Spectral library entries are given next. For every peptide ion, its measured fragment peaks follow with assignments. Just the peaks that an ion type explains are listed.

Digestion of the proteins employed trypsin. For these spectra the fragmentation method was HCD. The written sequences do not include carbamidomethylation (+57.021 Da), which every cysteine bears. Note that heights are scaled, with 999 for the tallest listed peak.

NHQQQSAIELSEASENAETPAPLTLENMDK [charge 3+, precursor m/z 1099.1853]
147.113 = 68 [y1]
217.082 = 89 [int SE]
252.108 = 113 [b2]
262.139 = 80 [y2]
401.203 = 59 [int SAIE]
402.164 = 62 [int ASEN]
507.224 = 165 [y4]
518.744 = 162 [b9++]
530.770 = 128 [y9++]
614.817 = 83 [y11++]
636.267 = 290 [y5]
718.845 = 57 [b13++]
723.314 = 95 [b6]
749.350 = 148 [y6]
776.340 = 115 [b7-H2O]
794.361 = 229 [b7]
850.398 = 156 [y7]
890.402 = 70 [b8-NH3]
907.441 = 369 [b8]
919.415 = 175 [b17++]
1036.467 = 320 [b9]
1060.532 = 520 [y9]
1131.566 = 95 [y10]
1132.537 = 80 [b10-NH3]
1149.561 = 306 [b10]
1228.626 = 999 [y11]
1236.583 = 69 [b11]
1329.672 = 310 [y12]
1348.587 = 65 [b12-NH3]
1365.640 = 72 [b12]
1436.681 = 135 [b13]
1440.713 = 103 [y13-H2O]
1458.706 = 158 [y13]
Confidence in the match: 0.99

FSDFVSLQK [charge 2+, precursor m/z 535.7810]
101.071 = 57 [imm. Q]
120.081 = 999 [imm. F]
129.102 = 206 [y1-H2O]
130.086 = 127 [y1-NH3]
147.113 = 206 [y1]
207.113 = 158 [a2]
235.107 = 109 [b2]
258.145 = 69 [y2-NH3]
275.170 = 50 [y2]
300.192 = 82 [int VSL]
332.125 = 48 [b3-H2O]
350.134 = 82 [b3]
388.255 = 42 [y3]
475.288 = 105 [y4]
574.355 = 60 [y5]
721.420 = 52 [y6]
836.450 = 114 [y7]
923.480 = 140 [y8]
Confidence in the match: 0.99

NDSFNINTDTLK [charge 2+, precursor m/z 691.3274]
120.081 = 583 [imm. F]
129.102 = 666 [y1-H2O]
130.087 = 460 [y1-NH3]
147.113 = 893 [y1]
202.083 = 324 [a2]
230.077 = 741 [b2]
260.197 = 274 [y2]
299.097 = 480 [b3-H2O]
673.345 = 999 [y6-H2O]
804.449 = 486 [y7]
918.491 = 616 [y8]
1065.551 = 510 [y9]
1152.580 = 500 [y10]
Confidence in the match: 0.90